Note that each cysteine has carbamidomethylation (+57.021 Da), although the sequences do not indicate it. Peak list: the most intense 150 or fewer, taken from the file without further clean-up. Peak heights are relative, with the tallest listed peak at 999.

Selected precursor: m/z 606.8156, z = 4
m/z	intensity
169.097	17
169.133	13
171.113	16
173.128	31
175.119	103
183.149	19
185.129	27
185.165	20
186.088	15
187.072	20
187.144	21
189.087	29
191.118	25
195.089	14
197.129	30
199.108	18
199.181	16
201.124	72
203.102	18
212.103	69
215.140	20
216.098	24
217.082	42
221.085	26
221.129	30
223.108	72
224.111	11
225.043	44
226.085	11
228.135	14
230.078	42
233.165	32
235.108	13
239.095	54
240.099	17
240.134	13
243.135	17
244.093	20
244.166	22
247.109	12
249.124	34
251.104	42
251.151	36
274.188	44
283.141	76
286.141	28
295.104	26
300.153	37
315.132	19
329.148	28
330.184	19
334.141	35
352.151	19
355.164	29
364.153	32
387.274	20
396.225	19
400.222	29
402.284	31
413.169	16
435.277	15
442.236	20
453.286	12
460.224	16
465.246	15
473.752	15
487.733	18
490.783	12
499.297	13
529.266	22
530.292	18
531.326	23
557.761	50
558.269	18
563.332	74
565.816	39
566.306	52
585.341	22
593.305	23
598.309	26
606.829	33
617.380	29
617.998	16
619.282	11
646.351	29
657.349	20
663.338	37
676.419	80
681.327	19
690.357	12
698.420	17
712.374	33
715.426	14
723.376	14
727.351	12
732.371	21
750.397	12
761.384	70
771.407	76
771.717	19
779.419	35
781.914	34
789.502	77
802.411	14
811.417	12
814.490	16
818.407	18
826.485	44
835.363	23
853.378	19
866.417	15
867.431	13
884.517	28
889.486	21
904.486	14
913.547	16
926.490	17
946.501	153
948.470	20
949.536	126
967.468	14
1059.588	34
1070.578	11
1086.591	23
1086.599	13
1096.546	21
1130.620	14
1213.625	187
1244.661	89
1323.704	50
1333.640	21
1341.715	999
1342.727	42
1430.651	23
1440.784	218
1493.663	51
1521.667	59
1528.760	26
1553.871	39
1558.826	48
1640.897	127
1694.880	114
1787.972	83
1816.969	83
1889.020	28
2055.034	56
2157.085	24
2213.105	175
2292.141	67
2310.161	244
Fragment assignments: int PNA = 283.141, b_3 = 286.141, int SYT-H2O = 334.141, int SYT = 352.151, b_4-H2O = 355.164, int PNAL = 396.225, y_3 = 402.284, y_8-NH3 2+ = 465.246, y_8 2+ = 473.752, y_9 2+ = 530.292, y_4 = 531.326, y_10 2+ = 565.816, b_6-H2O = 619.282, y_5 = 646.351, y_13-NH3 2+ = 712.374, y_6 = 761.384, b_8-H2O = 853.378, y_7 = 889.486, y_8 = 946.501, y_9 = 1059.588, y_10 = 1130.620, y_11 = 1244.661, y_12-H2O = 1323.704, y_12 = 1341.715, y_12 isotope = 1342.727, y_13 = 1440.784, y_14 = 1553.871, y_15 = 1640.897, y_16 = 1787.972, y_17 = 1889.020
Peptide call: DGISYTFSIVPNALGKDDEVRK
Assignment confidence: high
Lower-ranked matches: -
Modifications: none
Calculated monoisotopic mass: 2423.2333 Da
Error: +0.0 ppm
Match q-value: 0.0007
Neutral mass: 2423.233 Da

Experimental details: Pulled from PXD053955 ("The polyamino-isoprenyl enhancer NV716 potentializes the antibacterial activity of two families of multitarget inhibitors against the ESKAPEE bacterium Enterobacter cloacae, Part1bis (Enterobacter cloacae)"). Sampled organism(s): Enterobacter cloacae. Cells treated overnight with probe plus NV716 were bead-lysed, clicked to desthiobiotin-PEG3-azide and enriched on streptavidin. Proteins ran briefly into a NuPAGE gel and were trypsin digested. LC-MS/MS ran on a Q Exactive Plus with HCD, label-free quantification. Recorded for this sample: strain: ATCC 23355; material: cell lysate; extract: streptavidin enrichment of click-labelled proteins. The proteins underwent trypsin digestion. The peptides were measured on Q Exactive Plus. Fragments with a clear isotope pattern were recalculated as singly charged ions.